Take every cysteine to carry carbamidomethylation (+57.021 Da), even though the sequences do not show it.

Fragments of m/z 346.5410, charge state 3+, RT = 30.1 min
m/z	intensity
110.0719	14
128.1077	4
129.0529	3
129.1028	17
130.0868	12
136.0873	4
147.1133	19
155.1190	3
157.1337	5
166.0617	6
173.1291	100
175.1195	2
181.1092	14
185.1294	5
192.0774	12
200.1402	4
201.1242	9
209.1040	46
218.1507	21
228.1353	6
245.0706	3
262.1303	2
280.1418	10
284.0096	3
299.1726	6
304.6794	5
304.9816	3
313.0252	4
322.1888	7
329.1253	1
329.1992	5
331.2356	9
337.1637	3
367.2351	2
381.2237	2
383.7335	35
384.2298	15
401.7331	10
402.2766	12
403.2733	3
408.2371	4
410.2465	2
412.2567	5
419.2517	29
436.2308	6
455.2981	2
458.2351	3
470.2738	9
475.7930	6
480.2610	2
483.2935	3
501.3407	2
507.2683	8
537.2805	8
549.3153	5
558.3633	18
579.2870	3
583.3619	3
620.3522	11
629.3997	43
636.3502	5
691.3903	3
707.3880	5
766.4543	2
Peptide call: SLAHAGVALAK (prob. 0.99)
Modifications: none
Chemical formula: C46H80N14O13
Taxon: Homo sapiens
Fragment annotation: a2 at 173.1291 | int AH at 209.1040 | y7 at 629.3997 | y8²⁺ at 383.7335 | y9²⁺ at 419.2517 | y2 at 218.1507 | y1 at 147.1133 | y6 at 558.3633 | y1-H2O at 129.1028 | int AH-CO at 181.1092 | imm H at 110.0719 | y1-NH3 at 130.0868 | y4 at 402.2766 | b9-H2O²⁺ at 401.7331 | int AHA at 280.1418 | y3 at 331.2356 | b2 at 201.1242 | b6 at 537.2805 | int LAH at 322.1888 | int AGVA at 299.1726 | y10²⁺ at 475.7930 | int AGV at 228.1353 | int LA-CO at 157.1337 | b7 at 636.3502 | b8 at 707.3880 | int LA at 185.1294 | y2-H2O at 200.1402 | int AHAG at 337.1637 | b5 at 480.2610 | y5 at 501.3407 | y8 at 766.4543

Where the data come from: Organism: Homo sapiens. Protein cleavage by trypsin. The data were collected using HCD fragmentation.